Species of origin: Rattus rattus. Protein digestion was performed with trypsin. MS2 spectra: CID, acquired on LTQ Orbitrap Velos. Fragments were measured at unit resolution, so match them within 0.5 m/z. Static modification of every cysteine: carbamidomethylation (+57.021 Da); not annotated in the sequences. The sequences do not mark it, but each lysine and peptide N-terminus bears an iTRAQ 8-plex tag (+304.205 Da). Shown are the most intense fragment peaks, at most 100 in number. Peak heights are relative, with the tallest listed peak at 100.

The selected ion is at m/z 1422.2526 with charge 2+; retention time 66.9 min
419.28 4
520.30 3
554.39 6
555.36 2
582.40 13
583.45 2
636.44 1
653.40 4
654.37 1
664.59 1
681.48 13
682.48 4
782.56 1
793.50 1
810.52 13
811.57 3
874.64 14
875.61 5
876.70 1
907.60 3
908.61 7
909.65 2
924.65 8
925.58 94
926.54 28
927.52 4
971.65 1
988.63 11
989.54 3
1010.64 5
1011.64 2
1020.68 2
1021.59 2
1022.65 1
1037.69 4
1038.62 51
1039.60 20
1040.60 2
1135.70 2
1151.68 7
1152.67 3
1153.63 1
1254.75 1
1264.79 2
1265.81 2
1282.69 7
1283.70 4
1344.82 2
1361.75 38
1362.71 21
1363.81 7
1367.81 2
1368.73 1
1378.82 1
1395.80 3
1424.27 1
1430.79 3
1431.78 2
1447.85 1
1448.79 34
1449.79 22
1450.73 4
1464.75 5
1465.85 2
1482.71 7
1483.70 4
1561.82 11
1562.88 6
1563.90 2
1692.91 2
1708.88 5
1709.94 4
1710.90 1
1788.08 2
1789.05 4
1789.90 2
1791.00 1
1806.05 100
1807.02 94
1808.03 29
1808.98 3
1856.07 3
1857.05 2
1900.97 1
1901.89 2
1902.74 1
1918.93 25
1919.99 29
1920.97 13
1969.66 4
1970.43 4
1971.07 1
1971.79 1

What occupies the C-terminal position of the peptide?
Arginine, R.

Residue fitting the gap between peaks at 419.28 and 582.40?
The difference is 163.12, which corresponds to tyrosine (Y), residue mass 163.06.

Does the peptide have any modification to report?
None to report.

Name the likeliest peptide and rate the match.
NYVEDIPFLSPIYNPQEVFVR, high

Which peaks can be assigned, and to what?
520.30	y_4+
874.64	y_7+ +PQE
988.63	y_8+ +N
1151.68	y_9+ +Y
1361.75	y_11+ +PI
1448.79	y_12+ +S
1561.82	y_13+ +L
1708.88	y_14+ +F
1806.05	y_15+ +P
1918.93	y_16+ +I
419.28	b_1+ +N
582.40	b_2+ +Y
681.48	b_3+ +V
810.52	b_4+ +E
925.58	b_5+ +D
1038.62	b_6+ +I
1135.70	b_7+ +P
1282.69	b_8+ +F
1395.80	b_9+ +L
1482.71	b_10+ +S
1856.07	b_13+ +PIY
1344.82	y_11-NH3+
1430.79	y_12-H2O+
1788.08	y_15-H2O+
1789.05	y_15-NH3+
793.50	b_4-NH3+
907.60	b_5-H2O+
908.61	b_5-NH3+
1020.68	b_6-H2O+
1378.82	b_9-NH3+
1464.75	b_10-H2O+
554.39	a_2+
653.40	a_3+
1010.64	a_6+
583.45	b_2+ iso1
682.48	b_3+ iso1
811.57	b_4+ iso1
875.61	y_7+ iso1
909.65	b_5-NH3+ iso1
926.54	b_5+ iso1
989.54	y_8+ iso1
1039.60	b_6+ iso1
1152.67	y_9+ iso1
1283.70	b_8+ iso1
1362.71	y_11+ iso1
1449.79	y_12+ iso1
1483.70	b_10+ iso1
1709.94	y_14+ iso1
1789.90	y_15-NH3+ iso1
1807.02	y_15+ iso1
1857.05	b_13+ iso1
1919.99	y_16+ iso1

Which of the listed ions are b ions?
b1, b2, b3, b4, b5, b6, b7, b8, b9, b10 and b13.

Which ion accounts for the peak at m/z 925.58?
The ion observed at m/z 925.58 is b_5+. It represents the first 5 residues (NYVED), charge 1+.

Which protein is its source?
Lysophosphatidic acid phosphatase type 6 (Acp6, F6Q1U6, Rattus norvegicus), residues 130 to 150.

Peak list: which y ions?
y4, y7, y8, y9, y11, y12, y13, y14, y15 and y16.